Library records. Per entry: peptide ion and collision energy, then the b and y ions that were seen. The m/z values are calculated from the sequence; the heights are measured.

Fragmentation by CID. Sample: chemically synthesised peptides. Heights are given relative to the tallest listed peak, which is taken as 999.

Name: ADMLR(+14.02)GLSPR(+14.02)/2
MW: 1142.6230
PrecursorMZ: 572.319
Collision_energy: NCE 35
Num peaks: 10
286.187 10 y2
318.112 20 b3
373.219 20 y3
479.287 999 y8++
486.303 10 y4
543.325 100 y5
601.313 10 b5
771.418 20 b7
858.450 50 b8
955.503 10 b9

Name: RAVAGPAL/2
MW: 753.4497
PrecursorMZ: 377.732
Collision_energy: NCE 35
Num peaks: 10
132.102 210 y1
276.666 250 b6++
300.192 100 y3
312.185 579 b7++
327.214 90 b3
357.213 110 y4
398.251 120 b4
428.250 90 y5
455.272 190 b5
623.362 999 b7

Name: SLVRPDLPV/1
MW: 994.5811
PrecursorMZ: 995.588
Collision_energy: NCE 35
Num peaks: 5
668.373 999 b6
696.404 20 y6
781.457 100 b7
878.509 280 b8
908.556 20 y8

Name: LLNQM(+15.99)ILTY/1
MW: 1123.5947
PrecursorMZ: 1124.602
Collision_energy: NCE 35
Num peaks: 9
469.277 50 b4
616.312 280 b5
656.332 50 y5
729.396 569 b6
784.391 70 y6
842.480 669 b7
898.434 170 y7
943.528 999 b8
1011.518 10 y8

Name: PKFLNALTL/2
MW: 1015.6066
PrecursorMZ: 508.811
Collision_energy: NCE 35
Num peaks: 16
226.155 114 b2
233.150 454 y2
243.657 23 b4++
346.234 91 y3
373.223 68 b3
392.739 45 b7++
417.271 68 y4
443.263 999 b8++
486.307 363 b4
531.314 68 y5
600.350 114 b5
644.398 227 y6
671.388 159 b6
784.472 749 b7
791.466 114 y7
885.519 590 b8